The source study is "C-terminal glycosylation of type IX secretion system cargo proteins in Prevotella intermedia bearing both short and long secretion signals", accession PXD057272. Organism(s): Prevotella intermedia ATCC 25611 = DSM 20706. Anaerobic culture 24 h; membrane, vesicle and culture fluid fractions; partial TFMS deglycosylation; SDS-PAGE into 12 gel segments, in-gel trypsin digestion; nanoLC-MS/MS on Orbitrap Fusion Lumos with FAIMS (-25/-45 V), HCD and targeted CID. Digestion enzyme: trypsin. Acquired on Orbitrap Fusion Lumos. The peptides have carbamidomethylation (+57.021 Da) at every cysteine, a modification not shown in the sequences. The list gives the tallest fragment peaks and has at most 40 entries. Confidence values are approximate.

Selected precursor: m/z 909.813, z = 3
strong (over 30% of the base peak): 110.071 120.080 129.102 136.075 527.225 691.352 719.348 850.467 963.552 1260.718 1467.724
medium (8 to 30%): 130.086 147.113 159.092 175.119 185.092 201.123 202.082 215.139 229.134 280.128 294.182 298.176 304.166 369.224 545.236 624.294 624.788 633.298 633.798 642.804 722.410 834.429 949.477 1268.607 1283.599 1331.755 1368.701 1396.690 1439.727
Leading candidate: no reliable match
Measured neutral mass: 2726.417 Da